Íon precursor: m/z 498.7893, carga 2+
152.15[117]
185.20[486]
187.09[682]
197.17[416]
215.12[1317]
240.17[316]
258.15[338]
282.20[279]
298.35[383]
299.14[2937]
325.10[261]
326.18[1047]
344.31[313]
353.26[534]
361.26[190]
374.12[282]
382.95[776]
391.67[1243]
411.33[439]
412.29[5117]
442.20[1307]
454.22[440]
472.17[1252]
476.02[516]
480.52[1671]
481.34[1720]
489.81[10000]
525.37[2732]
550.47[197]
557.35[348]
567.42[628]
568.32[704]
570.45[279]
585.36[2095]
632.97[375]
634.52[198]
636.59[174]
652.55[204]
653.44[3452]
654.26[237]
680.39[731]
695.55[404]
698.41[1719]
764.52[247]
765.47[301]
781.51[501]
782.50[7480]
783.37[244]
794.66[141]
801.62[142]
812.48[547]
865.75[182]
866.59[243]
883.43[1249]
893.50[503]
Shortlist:
1. LTEQILNR(+10) (confidence 50%)
2. ITEQILNR(+10) (confidence 50%)
Neutral mass: 995.564 Da
What each peak is for the first candidate:
mz,ion
185.20,y1
187.09,a2
197.17,b2-H2O
215.12,b2
282.20,y2-NH3
299.14,y2
326.18,b3-H2O
344.31,b3
391.67,y6++
412.29,y3
442.20,y7++
454.22,b4-H2O
472.17,b4
489.81,p-H2O++
525.37,y4
557.35,a5
567.42,b5-H2O
568.32,b5-NH3
585.36,b5
653.44,y5
654.26,y5 M+1
680.39,b6-H2O
698.41,b6
764.52,y6-H2O
765.47,y6-NH3
782.50,y6
783.37,y6 M+1
812.48,b7
883.43,y7

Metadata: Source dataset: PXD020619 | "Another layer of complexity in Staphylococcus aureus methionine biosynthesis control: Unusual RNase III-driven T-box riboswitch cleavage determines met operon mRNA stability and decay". This sample is of Staphylococcus aureus subsp. aureus str. Newman origin. Conditions of this sample: strain: Newman; material: cells; medium: chemically defined medium without methionine; treatment: methionine addition after methionine deprivation; dose: 10 mM methionine. Cleaved with trypsin. The fragment scans are low resolution (about ±0.5 m/z).